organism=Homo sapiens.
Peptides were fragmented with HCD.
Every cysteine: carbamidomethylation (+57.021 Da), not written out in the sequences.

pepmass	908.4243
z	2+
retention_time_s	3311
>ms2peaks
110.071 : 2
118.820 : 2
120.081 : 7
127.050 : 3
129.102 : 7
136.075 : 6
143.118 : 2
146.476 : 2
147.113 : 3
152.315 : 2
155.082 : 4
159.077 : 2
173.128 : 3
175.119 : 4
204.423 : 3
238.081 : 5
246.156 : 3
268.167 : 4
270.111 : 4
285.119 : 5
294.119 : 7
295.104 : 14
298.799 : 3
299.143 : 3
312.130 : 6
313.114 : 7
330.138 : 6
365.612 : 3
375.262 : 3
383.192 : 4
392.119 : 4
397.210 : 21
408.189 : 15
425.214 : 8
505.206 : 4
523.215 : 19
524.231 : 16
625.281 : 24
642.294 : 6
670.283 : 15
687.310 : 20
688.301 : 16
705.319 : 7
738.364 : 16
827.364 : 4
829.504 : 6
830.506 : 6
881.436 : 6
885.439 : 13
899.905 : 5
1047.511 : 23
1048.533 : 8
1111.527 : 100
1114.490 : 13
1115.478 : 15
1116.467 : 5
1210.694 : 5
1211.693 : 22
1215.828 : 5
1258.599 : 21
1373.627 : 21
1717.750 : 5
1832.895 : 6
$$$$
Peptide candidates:
* GNGTIDFPEFLTMM(+15.99)AR (60%)
* GNGTIDFPEFLTM(+15.99)MAR (35%)
The peaks do not settle the modification site.
Observed mass: 1814.834 Da
Ion assignments, assuming the first:
| m/z | ion |
|---|---|
| 175.119 | y1 +R |
| 246.156 | y2 +A |
| 524.231 | y4 +MM(+15.99) |
| 625.281 | y5 +T |
| 738.364 | y6 +L |
| 885.439 | y7 +F |
| 1111.527 | y9 +PE |
| 1258.599 | y10 +F |
| 1373.627 | y11 +D |
| 687.310 | y11++ |
| 330.138 | b4 |
| 705.319 | b7 +IDF |
| 312.130 | b4-H2O |
| 313.114 | b4-NH3 |
| 425.214 | b5-H2O |
| 688.301 | b7-NH3 |
| 899.905 | p-NH3++ |
| 159.077 | internal GT |
| 120.081 | immonium F |